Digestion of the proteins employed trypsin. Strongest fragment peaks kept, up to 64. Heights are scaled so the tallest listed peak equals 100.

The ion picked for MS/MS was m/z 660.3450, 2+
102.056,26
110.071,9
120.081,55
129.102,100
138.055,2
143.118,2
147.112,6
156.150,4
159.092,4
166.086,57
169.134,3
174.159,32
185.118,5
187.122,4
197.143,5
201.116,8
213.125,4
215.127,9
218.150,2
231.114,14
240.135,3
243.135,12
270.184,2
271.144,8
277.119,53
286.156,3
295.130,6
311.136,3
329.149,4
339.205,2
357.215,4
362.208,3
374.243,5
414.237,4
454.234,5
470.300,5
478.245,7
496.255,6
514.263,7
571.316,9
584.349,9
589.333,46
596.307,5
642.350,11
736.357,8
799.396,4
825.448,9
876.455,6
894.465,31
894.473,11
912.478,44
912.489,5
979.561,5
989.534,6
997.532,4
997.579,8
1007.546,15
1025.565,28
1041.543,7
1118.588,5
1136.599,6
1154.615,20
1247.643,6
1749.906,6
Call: IKLDNPSGSLEF (98%)
Modified residues: none | Chemical formula: C59H94N14O20 | Theoretical neutral mass: 1318.6769 Da | Precursor error: -1.1 ppm | Share of listed intensity explained: 48% | Bond coverage: 6 of 11 | Order not fixed by the main ion series: I1-D4, P6-G8
Peak assignments: 166.086 [y1], 120.081 [imm F], 277.119 [y2-H2O], 912.478 [b9], 894.465 [b9-H2O], 1025.565 [b10], 102.056 [imm E], 1154.615 [b11], 1007.546 [b10-H2O], 243.135 [internal-LE], 584.349 [b5], 825.448 [b8], 736.357 [y7], 1136.599 [b11-H2O], 295.130 [y2], 470.300 [b4], 329.149 [internal-PSGS], 357.215 [internal-KLD]